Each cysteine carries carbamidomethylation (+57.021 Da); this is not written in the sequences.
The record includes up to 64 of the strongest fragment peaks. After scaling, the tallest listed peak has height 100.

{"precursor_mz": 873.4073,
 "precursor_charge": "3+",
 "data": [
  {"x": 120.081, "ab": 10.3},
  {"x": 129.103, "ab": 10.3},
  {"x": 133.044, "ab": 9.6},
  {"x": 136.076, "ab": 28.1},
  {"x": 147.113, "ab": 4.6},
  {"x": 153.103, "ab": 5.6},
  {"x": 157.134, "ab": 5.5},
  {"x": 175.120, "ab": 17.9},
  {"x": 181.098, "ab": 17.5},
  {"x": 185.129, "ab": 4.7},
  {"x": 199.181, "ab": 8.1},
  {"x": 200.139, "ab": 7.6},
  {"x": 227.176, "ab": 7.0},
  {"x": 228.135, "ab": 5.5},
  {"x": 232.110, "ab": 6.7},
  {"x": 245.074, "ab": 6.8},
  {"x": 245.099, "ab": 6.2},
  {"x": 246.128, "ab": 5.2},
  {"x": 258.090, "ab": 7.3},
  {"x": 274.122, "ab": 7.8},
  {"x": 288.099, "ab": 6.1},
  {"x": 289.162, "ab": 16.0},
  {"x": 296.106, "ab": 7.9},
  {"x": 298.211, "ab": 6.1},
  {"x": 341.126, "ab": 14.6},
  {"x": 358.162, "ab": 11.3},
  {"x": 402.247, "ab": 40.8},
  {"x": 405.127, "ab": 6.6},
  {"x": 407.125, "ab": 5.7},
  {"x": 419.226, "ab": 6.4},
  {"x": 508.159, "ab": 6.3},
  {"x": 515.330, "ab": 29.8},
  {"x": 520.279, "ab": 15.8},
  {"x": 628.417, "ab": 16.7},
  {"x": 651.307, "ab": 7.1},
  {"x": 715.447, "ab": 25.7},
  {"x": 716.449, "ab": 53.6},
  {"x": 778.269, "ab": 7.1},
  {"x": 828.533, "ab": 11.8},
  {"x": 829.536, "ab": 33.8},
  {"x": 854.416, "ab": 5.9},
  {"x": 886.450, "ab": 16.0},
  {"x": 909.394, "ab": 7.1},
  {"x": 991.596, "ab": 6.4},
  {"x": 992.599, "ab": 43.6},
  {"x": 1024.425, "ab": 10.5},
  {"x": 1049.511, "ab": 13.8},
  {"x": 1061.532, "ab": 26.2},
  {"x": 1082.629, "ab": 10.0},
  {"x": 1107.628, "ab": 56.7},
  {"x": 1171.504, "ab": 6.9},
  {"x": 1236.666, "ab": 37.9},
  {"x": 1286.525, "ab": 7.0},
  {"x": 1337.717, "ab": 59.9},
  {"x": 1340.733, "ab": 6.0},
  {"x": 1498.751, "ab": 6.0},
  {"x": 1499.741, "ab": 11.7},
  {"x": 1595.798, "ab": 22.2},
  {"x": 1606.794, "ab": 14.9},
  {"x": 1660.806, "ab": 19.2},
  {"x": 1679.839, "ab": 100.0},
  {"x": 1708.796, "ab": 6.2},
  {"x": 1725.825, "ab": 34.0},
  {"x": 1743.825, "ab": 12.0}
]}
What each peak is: 147.113: y1, 419.226: y4, 520.279: y5, 651.307: y6, 909.394: y8, 1024.425: y9, 1171.504: y10, 1286.525: y11, 228.135: b2, 886.450: b7, 1049.511: b8, 129.103: y1-H2O, 200.139: a2, 120.081: Imm-F, 133.044: Imm-C(cam), 136.076: Imm-Y
Suggested sequence: NIKEQLCYVALDFDEEMTNSAK
Match confidence: 0.90
Not ruled out: none in contention
Modified residues: only the fixed ones
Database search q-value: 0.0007
Precursor neutral mass: 2617.200 Da

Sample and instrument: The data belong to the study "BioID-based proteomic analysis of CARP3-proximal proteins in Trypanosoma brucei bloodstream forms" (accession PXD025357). The sample is from Trypanosoma brucei. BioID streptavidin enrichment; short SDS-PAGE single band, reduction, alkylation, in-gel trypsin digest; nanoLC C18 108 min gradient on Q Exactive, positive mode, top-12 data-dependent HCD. Sample conditions: material: cells; time: bloodstream form. Digestion enzyme: trypsin. The measurements were made on Q Exactive. Fragment peaks have been charge-reduced to 1+ wherever their charge could be determined.